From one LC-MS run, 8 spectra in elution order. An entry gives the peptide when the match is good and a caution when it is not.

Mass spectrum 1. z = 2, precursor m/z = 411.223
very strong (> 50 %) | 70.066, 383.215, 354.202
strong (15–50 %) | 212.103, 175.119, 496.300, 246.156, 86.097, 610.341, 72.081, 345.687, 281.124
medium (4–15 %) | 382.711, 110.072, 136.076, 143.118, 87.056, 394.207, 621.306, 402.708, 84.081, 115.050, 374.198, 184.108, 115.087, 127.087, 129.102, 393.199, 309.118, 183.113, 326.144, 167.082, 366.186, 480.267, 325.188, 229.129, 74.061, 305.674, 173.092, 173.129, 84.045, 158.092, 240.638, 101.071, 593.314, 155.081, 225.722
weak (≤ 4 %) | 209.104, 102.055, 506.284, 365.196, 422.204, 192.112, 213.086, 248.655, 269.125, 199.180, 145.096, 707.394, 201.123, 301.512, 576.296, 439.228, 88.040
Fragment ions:
mz,ion
175.12,y1 +R
246.16,y2 +A
383.22,y3 +H
496.30,y4 +I
248.66,y4(2+)
610.34,y5 +N
305.67,y5(2+)
707.39,y6 +P
354.20,y6(2+)
382.71,y7(2+) +G
115.05,b2 +GG
212.10,b3 +P
326.14,b4 +N
439.23,b5 +I
576.30,b6 +H
158.09,y1-17
229.13,y2-17
366.19,y3-17
593.31,y5-17
345.69,y6-17(2+)
374.20,y7-17(2+)
309.12,b4-17
422.20,b5-17
87.06,a2
184.11,a3
402.71,precursor-17(2+)
127.09,GP-28 internal
155.08,GP internal
209.10,HA internal
269.13,GPN internal
325.19,PNI internal
365.20,NIH internal
70.07,imm P
86.10,imm L/I
110.07,imm H
Peptide candidates:
* GGPNIHAR (prob. 0.99)
Modifications: none | Matched intensity: 76% | Source protein: Ribonuclease J (rnj, A0ABY6IG02) | Organism: Streptomyces peucetius | Neutral mass: 820.431 Da | Peptide ends: one end was not made by the enzyme

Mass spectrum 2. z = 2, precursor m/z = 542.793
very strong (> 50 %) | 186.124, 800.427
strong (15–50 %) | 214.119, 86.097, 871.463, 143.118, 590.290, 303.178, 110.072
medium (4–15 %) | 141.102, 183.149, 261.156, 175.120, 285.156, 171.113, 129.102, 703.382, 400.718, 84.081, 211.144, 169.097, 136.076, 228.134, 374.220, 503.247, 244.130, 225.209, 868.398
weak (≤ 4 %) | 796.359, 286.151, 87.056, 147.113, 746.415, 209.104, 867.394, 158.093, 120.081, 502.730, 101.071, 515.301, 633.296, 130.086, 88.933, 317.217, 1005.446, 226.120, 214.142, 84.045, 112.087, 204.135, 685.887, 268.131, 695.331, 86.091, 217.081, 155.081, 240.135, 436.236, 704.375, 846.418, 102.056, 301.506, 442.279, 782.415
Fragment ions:
mz,ion
175.12,y1 +R
303.18,y3 +AG
374.22,y4 +A
590.29,y6 +SE
703.38,y7 +I
800.43,y8 +P
400.72,y8(2+)
871.46,y9 +A
436.24,y9(2+)
214.12,b2 +[Carbamidomethyl]-GV
285.16,b3 +A
782.42,b8
158.09,y1-17
286.15,y3-17
87.06,a1
186.12,a2
141.10,AP-28 internal
143.12,VA-28 internal
169.10,AP internal
171.11,VA internal
183.15,PI-28 internal
211.14,PI internal
217.08,SE internal
84.05,imm E-18
86.10,imm L/I
102.06,imm E
112.09,imm R-17
Peptide candidates:
* [Carbamidomethyl]-GVAPISEAAGR (prob. 0.65)
* another sequence or form (prob. 0.35)
Neutral mass: 1083.571 Da

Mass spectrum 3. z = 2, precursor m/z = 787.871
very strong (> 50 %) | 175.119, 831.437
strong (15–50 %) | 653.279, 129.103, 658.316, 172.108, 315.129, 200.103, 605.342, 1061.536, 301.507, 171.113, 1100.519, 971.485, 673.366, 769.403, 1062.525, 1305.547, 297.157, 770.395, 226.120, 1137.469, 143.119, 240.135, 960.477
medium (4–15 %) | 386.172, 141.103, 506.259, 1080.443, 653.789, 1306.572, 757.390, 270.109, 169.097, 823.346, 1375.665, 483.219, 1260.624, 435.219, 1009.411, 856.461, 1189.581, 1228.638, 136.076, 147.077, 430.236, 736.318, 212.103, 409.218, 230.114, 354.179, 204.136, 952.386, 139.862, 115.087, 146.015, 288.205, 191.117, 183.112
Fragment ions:
mz,ion
435.22,y5
506.26,y6 +A
736.32,y8 +N[Deamidated]D
823.35,y9 +S
952.39,y10 +E
1009.41,y11 +G
1080.44,y12 +A
1137.47,y13 +G
1305.55,y15 +PA
653.28,y15(2+)
171.11,b2 +GL
605.34,b8-18
143.12,a2
200.10,AGA internal
226.12,PAG internal
297.16,PAGA internal
315.13,GAGE internal
354.18,PAGAG internal
483.22,PAGAGE internal
Peptide candidates:
* GLVPAGAGESN[Deamidated]DAKGSGS (prob. 0.95)
Modifications: deamidation on N11 | Matched intensity: 32% | Source protein: Sigma-70 family RNA polymerase sigma factor (OGH68_24415, A0ABY6IL79) | Organism: Streptomyces peucetius | Neutral mass: 1573.727 Da

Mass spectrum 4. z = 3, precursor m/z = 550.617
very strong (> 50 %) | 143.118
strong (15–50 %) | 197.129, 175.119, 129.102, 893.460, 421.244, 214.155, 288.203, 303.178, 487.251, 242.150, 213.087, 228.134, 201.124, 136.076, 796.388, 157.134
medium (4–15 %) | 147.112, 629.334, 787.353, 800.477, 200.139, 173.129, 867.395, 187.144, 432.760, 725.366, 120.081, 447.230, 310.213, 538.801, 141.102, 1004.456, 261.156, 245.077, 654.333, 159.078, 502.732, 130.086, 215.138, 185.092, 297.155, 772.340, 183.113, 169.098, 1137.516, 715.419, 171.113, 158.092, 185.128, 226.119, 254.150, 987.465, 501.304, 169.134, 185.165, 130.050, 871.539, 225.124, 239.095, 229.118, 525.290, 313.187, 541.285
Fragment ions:
mz,ion
175.12,y1 +R
525.29,y4 +NHV
654.33,y5 +E
725.37,y6 +A
893.46,y8 +PA
447.23,y8(2+)
1137.52,y10 +DE
171.11,b1 +[Carbamidomethyl]-L
242.15,b2 +A
313.19,b3 +A
158.09,y1-17
143.12,a1
214.16,a2
Peptide candidates:
* [Carbamidomethyl]-LAASLDEPAAENHVR (prob. 0.85)
* another sequence or form (prob. 0.15)
Modifications: carbamidomethylation on the N-terminus | Matched intensity: 31% | Neutral mass: 1648.829 Da

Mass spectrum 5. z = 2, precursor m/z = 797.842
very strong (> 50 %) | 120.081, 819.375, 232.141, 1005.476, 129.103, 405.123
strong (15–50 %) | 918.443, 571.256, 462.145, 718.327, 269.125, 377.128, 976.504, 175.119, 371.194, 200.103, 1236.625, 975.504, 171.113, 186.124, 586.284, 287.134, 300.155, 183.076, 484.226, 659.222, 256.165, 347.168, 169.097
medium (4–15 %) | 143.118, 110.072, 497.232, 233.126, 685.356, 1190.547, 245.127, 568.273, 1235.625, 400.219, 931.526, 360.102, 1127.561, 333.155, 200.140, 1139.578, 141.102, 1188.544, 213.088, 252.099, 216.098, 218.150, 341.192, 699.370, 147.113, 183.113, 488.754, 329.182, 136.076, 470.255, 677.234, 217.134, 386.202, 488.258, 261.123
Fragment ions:
mz,ion
175.12,y1 +R
232.14,y2 +G
347.17,y3 +D
484.23,y4 +H
571.26,y5 +S
718.33,y6 +F
819.38,y7 +T
918.44,y8 +V
1005.48,y9 +S
1190.55,y11 +GQ
405.12,b3 +C[Carbamidomethyl]N[Ammonia-loss]F
462.15,b4 +G
677.23,b6 +QS
659.22,b6-18
377.13,a3
216.10,QS internal
333.16,FGQ internal
110.07,imm H
120.08,imm F
Peptide candidates:
* C[Carbamidomethyl]N[Ammonia-loss]FGQSVTFSHDGR (prob. 0.75)
* another sequence or form (prob. 0.25)
Neutral mass: 1593.669 Da

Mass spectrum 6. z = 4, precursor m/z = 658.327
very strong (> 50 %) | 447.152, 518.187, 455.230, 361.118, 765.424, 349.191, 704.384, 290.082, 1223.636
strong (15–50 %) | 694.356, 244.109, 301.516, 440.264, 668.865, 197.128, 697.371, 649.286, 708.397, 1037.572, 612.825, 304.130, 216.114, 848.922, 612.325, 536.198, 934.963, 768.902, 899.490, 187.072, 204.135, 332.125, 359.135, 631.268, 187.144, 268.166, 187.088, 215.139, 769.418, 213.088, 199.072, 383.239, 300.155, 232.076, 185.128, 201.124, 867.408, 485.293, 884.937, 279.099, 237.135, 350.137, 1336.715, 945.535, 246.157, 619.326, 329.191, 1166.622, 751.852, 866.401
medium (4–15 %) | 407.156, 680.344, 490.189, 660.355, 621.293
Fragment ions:
mz,ion
440.26,y3 +H[Carbamidomethyl]VK
765.42,y6 +PLD
1037.57,y9 +GSK
1166.62,y10 +E
1223.64,y11 +G
612.33,y11(2+)
1336.72,y12 +L
668.87,y12(2+)
704.38,y13(2+) +A
768.90,y14(2+) +E
848.92,y15(2+) +C[Carbamidomethyl]
934.96,y17(2+) +TA
187.07,b2 +EG
350.14,b3 +Y
536.20,b5 +DA
649.29,b6 +I
660.36,y12-17(2+)
332.13,b3-18
447.15,b4-18
518.19,b5-18
631.27,b6-18
621.29,a6
185.13,AI internal
187.14,IT-28 internal
197.13,IT-18 internal
215.14,IT internal
232.08,AC[Carbamidomethyl] internal
279.10,YD internal
290.08,C[Carbamidomethyl]E internal
300.16,DAI internal
361.12,AC[Carbamidomethyl]E internal
407.16,GYDA internal
612.83,y11(2+) 13C
Peptide candidates:
* EGYDAIITAC[Carbamidomethyl]EALGEGSKPLDH[Carbamidomethyl]VK (prob. 0.45)
* EGYDAIITAC[Carbamidomethyl]EALGEGSKPLDHVK[Carbamidomethyl] (prob. 0.15)
* another sequence or form (prob. 0.40)
Too few site-determining ions to place the modification firmly.
Neutral mass: 2629.279 Da

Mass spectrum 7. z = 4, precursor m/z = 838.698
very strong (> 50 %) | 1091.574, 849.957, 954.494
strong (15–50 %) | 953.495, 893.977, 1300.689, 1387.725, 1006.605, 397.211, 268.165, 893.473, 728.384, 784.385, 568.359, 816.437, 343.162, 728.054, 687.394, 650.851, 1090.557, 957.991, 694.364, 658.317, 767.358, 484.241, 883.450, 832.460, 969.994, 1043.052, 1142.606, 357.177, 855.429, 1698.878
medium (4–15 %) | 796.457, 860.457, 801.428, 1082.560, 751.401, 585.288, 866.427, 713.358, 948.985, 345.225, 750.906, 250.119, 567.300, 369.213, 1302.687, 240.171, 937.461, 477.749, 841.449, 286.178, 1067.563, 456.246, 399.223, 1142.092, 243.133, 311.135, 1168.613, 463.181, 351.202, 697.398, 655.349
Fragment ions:
mz,ion
345.23,y3 +AVR
687.39,y6 +GWV
816.44,y7 +E
953.50,y8 +H
1090.56,y9 +H
1300.69,y11 +PL
650.85,y11(2+)
1387.73,y12 +S
694.36,y12(2+)
750.91,y13(2+) +I
801.43,y14(2+) +T
849.96,y15(2+) +P
893.47,y16(2+) +S
957.99,y17(2+) +E
1043.05,y19(2+) +GL
1091.57,y20(2+) +P
728.05,y20(3+)
1142.09,y21(2+) +T
343.16,b3 +VEN
456.25,b4 +L
585.29,b5 +E
784.39,b7 +QA
883.45,b8 +V
954.49,b9 +A
1067.56,b10 +L
1168.61,b11 +T
841.45,y15-17(2+)
948.99,y17-18(2+)
1082.56,y20-18(2+)
767.36,b7-17
866.43,b8-17
937.46,b9-17
243.13,LE internal
268.17,PGL internal
286.18,ALT internal
357.18,ENL internal
369.21,LTPG internal
397.21,PGLE internal
399.22,SPTI internal
484.24,PGLES internal
728.38,y20(3+) 13C
893.98,y16(2+) 13C
Peptide candidates:
* VENLEQAVALTPGLESPTISPLHHEGWVAVR at M+2 (prob. 0.99)
Modifications: none | Matched intensity: 76% | Source protein: ATP phosphoribosyltransferase (hisG, A0ABY6I4W2) | Organism: Streptomyces peucetius | Neutral mass: 3350.763 Da (M+2 peak)

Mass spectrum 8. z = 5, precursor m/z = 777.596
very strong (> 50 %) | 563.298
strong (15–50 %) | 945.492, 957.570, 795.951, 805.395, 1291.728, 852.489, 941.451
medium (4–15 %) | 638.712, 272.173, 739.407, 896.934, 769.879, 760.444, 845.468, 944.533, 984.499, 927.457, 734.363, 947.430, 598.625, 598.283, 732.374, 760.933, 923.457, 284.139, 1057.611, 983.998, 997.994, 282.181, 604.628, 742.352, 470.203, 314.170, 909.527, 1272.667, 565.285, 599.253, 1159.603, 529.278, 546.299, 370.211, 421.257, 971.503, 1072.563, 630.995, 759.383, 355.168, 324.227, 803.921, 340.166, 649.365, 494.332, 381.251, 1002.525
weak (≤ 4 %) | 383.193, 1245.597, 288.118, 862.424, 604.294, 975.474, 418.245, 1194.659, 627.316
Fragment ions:
mz,ion
418.25,y4
546.30,y5 +Q
732.37,y6 +W
845.47,y7 +L
944.53,y8 +V
1057.61,y9 +L
1194.66,y10 +H
1291.73,y11 +P
803.92,y14(2+) +ADE
945.49,y16(2+) +PW
627.32,b6
314.17,b6(2+)
742.35,b7 +D
734.36,b14(2+)
769.88,b15(2+) +A
805.40,b16(2+) +A
862.42,b17(2+) +N
604.29,b18(3+) +S
941.45,b19(2+) +A
997.99,b20(2+) +L
529.28,y5-17
759.38,y13-18(2+)
1072.56,y19-17(2+)
896.93,b18-18(2+)
282.18,PLA internal
470.20,PWAD internal
604.63,b18(3+) 13C
Peptide candidates:
* [Carbamidomethyl]-RAAEAADC[Carbamidomethyl]AGRPLAAANSALPWADEPHLVLWQAATR (prob. 0.50)
* RAAE[Carbamidomethyl]AADC[Carbamidomethyl]AGRPLAAANSALPWADEPHLVLWQAATR (prob. 0.10)
* another sequence or form (prob. 0.40)
Too few site-determining ions to place the modification firmly.
Neutral mass: 3882.944 Da

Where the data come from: organism=Streptomyces peucetius subsp. caesius. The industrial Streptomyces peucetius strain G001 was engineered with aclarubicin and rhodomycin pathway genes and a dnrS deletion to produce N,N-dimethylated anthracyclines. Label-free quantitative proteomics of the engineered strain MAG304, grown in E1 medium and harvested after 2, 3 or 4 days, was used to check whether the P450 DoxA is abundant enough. For digestion, trypsin was used. Precursors were fragmented using HCD; instrument: Q Exactive HF.